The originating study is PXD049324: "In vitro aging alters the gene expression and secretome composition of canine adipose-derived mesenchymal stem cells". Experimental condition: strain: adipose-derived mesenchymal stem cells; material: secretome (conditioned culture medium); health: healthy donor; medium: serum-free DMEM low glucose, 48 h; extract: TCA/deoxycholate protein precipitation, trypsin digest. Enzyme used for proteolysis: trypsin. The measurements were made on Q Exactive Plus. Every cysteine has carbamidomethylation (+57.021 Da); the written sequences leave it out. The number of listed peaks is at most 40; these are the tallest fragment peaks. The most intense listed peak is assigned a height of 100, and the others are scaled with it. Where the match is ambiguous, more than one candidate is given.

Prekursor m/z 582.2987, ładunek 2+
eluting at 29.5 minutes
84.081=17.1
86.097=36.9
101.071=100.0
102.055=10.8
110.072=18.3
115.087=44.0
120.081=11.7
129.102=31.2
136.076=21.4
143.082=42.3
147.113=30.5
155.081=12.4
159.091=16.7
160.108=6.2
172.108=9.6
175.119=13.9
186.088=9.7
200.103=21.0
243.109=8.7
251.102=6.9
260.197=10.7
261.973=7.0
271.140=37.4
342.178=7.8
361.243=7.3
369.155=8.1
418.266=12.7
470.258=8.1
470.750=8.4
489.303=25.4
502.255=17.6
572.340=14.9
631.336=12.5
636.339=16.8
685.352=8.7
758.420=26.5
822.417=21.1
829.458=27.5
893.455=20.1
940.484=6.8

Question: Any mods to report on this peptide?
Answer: The answer is yes: oxidation on M6.

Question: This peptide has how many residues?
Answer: It has 11 residues.

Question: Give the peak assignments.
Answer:
mz,ion
147.113,y1 +K
260.197,y2 +L
361.243,y3 +T
418.266,y4 +G
489.303,y5 +A
636.339,y6 +M[Oxidation]
822.417,y7 +W
893.455,y8 +A
143.082,b2 +AA
271.140,b3 +Q
342.178,b4 +A
129.102,y1-18
572.340,y6-64
758.420,y7-64
829.458,y8-64
502.255,y9-18^2+
115.087,a2
172.108,internal AQ-28
200.103,internal AQ
84.081,imm K-17
86.097,imm L/I
101.071,imm Q
159.091,imm W

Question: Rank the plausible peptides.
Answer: AAQAWM[Oxidation]AGTLK
Conf.: 0.99

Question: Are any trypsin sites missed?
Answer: No missed cleavages.

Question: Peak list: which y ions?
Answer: y1, y2, y3, y4, y5, y6, y7 and y8.

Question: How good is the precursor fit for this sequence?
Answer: The error is +2.0 ppm, given a calculated m/z of 582.2975.